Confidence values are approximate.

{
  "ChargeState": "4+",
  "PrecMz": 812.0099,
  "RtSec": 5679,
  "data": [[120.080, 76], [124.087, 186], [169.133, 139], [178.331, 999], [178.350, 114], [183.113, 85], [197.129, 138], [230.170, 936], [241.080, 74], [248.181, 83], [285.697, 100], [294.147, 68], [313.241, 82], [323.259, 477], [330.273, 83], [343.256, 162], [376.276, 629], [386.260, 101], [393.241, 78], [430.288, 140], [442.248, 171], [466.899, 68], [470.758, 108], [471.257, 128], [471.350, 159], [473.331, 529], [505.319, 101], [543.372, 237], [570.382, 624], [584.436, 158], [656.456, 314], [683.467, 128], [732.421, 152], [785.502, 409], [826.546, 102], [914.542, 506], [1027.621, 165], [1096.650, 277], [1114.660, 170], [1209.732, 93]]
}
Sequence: [+229.1629]-LSLLEELSLAENQLLK[+229.1629]LPVLPPK[+229.1629] (confident, 99%)
Modified residues: a TMT 6/10/11-plex tag on the N-terminus, a TMT 6/10/11-plex tag on K16 and a TMT 6/10/11-plex tag on K23
Formula: C143[13C]12H265N30[15N]3O40
Matched intensity: 64%
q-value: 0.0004
Protein: Mimecan (OGN, P20774)
Position in protein: 166-188
Order not shown by the fragments: L9-V19
Annotated peaks:
m/z 169.133: internal PV-CO
m/z 197.129: internal PV
m/z 230.170: whole tag
m/z 285.697: y_3++
m/z 343.256: b_1+
m/z 376.276: y_1+
m/z 430.288: b_2+
m/z 471.350: internal LK[+229.1629]
m/z 473.331: y_2+
m/z 543.372: b_3+
m/z 570.382: y_3+
m/z 584.436: internal LLK[+229.1629]
m/z 656.456: b_4+
m/z 683.467: y_4+
m/z 785.502: b_5+
m/z 914.542: b_6+
m/z 1027.621: b_7+
m/z 1096.650: b_8-H2O+
m/z 1114.660: b_8+
m/z 1209.732: b_9-H2O+

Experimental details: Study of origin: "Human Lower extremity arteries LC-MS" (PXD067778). Sample organism: Homo sapiens. The study screens proteins in lower extremity arteries from patients with type 2 diabetes and from non-diabetic controls to find therapeutic targets for diabetic vascular complications. Three diabetic and three control artery samples, obtained at amputation, were labelled with a 6-plex TMT and measured together in repeated injections. Recorded for this sample: material: lower extremity artery. Protease for the digest: trypsin. Run on TripleTOF 5600, fragmented with HCD.